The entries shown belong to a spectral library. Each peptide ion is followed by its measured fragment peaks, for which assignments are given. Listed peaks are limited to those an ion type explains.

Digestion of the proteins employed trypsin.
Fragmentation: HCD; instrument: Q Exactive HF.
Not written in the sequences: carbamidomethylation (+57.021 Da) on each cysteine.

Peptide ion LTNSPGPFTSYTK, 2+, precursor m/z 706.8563
120.081(65) [imm(F)]
129.102(122) [y1-H2O]
136.076(145) [imm(Y)]
147.113(108) [y1]
155.081(34) [internal-PG]
174.087(119) [internal-NS-CO]
187.144(316) [a2]
197.128(53) [b2-H2O]
198.086(38) [internal-TN-H2O]
202.082(272) [internal-NS]
215.139(352) [b2]
216.097(144) [internal-TN]
248.161(112) [y2]
285.118(66) [internal-TNS-H2O]
303.130(103) [internal-TNS]
311.172(121) [b3-H2O]
329.181(47) [b3]
388.220(52) [a4]
398.201(38) [b4-H2O]
411.217(35) [y3]
416.213(108) [b4]
422.212(62) [y7²⁺]
498.254(56) [y4]
499.253(272) [y9²⁺]
542.775(37) [y10²⁺]
591.282(36) [y11-NH3²⁺]
599.302(102) [y5]
746.365(38) [y6]
843.421(178) [y7]
900.453(215) [y8]
997.499(999) [y9]
1084.525(210) [y10]
1198.554(150) [y11]
Probability: 99%

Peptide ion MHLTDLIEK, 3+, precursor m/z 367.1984
110.072(110) [imm(H)]
129.102(725) [y1-H2O]
130.086(558) [y1-NH3]
147.112(859) [y1]
215.140(132) [internal-LT]
241.113(98) [a2]
251.151(87) [internal-HL]
258.145(999) [y2-H2O]
269.106(973) [b2]
276.156(602) [y2]
382.189(439) [b3]
389.240(560) [y3]
467.224(145) [internal-HLTD]
598.262(672) [b5]
711.348(137) [b6]
Probability: 99%

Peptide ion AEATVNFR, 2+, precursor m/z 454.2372
102.055(454) [imm(E)]
120.081(562) [imm(F)]
173.092(999) [a2]
175.119(549) [y1]
201.087(813) [b2]
322.188(58) [y2]
436.230(280) [y3]
535.295(180) [y4]
636.346(354) [y5]
689.371(88) [y6-H2O]
707.379(803) [y6]
Probability: 99%